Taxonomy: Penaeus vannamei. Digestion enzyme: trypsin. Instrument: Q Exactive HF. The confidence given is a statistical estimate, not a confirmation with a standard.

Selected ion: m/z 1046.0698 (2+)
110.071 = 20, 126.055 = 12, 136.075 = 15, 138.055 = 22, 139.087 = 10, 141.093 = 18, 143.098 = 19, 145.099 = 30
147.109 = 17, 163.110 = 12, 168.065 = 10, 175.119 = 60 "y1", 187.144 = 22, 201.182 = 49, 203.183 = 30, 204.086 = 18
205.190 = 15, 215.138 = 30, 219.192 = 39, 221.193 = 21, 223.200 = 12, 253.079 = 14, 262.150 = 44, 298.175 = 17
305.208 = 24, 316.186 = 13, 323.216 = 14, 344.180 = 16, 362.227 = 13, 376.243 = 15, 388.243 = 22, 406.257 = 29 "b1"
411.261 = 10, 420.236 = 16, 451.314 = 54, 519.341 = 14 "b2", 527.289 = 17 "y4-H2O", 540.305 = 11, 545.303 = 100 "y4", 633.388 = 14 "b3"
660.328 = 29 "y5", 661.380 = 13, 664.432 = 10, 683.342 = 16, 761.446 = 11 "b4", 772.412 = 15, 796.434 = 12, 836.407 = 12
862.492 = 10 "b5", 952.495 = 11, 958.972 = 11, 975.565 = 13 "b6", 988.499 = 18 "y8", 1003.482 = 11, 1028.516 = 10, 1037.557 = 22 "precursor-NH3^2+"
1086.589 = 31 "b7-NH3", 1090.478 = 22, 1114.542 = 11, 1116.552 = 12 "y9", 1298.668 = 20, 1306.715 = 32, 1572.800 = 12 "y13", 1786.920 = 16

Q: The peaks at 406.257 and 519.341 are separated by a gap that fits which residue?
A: Difference 113.084, in line with leucine or isoleucine (L/I) (residue mass 113.084).

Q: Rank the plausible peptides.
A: (itraq8)-TINQTIQNTLN(deam)QLER
Probability: 98%

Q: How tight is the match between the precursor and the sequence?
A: By calculation the m/z is 1046.0710, which means an error of -1.1 ppm.

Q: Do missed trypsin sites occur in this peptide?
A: Zero.